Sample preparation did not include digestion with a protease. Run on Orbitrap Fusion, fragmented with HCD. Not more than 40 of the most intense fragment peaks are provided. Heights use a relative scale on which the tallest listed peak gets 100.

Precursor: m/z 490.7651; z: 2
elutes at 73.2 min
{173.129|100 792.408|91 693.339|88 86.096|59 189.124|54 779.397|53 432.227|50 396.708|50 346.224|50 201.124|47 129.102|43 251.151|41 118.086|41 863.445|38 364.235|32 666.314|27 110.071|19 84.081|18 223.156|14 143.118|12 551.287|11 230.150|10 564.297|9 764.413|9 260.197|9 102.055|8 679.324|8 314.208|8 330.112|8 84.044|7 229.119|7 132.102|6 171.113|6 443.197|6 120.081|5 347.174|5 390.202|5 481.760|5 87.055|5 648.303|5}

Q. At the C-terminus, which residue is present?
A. That is valine (V).

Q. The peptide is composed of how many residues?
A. Length: 9 residues.

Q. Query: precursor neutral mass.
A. Result 979.516 Da; calc: (m/z − 1.00728) × 2.

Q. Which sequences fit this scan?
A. HLLPCEVAV [99%]

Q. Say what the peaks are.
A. 792.408 (b7), 693.339 (b6), 86.096 (imm(L/I)), 189.124 (y2), 432.227 (b8 2+), 396.708 (b7 2+), 346.224 (b3-H2O), 251.151 (b2), 118.086 (y1), 863.445 (b8), 364.235 (b3), 110.071 (imm(H)), 223.156 (a2), 564.297 (b5), 764.413 (a7), 102.055 (imm(E)), 330.112 (int PCE), 84.044 (imm(E-H2O)), 229.119 (int EV), 171.113 (y2-H2O), 443.197 (int LPCE), 347.174 (b6 2+), 481.760 (precursor-H2O 2+)
Probable co-eluting peptide: SLLDSCTKL [z=2] - 132.102 (y1), 201.124 (b2), 260.197 (y2), 314.208 (b3), 551.287 (y5), 666.314 (y6), 779.397 (y7)